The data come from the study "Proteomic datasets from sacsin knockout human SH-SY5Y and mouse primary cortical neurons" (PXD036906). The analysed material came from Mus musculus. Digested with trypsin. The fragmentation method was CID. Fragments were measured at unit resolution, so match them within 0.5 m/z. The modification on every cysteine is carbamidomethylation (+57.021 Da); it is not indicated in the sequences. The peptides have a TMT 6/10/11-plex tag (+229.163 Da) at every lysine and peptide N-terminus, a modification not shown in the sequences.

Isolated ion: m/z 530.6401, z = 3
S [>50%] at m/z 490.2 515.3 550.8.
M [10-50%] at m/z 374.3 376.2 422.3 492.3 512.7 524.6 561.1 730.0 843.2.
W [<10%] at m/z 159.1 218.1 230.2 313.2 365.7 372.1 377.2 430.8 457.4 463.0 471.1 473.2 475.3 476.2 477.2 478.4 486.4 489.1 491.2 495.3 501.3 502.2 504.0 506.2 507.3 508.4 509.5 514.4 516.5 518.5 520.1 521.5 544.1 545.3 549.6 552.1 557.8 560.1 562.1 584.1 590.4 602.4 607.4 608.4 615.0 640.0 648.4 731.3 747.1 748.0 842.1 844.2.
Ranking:
1) GASGVELWANK 99%
Chemical formula: C66[13C]8H118N16[15N]2O20; Calculated mass: 1588.8979 Da; Precursor error: +0.4 ppm; Backbone bonds with an ion: 5 of 10; Protein match: Inositol polyphosphate 1-phosphatase (Inpp1, P49442); Location: 356-366; Species: Mus musculus
Assigned peaks: 159.1 (W immonium), 374.3 (y(4)++), 376.2 (y(1)), 377.2 (y(1) iso1), 422.3 (b(7)++), 430.8 (y(5)++), 490.2 (y(2)), 491.2 (y(2) iso1), 506.2 (b(8)-H2O++), 515.3 (b(8)++), 524.6 (parent-H2O+++), 544.1 (y(3)-NH3), 550.8 (b(9)++), 561.1 (y(3)), 562.1 (y(3) iso1), 730.0 (b(6)), 747.1 (y(4)), 748.0 (y(4) iso1), 843.2 (b(7)), 844.2 (b(7) iso1)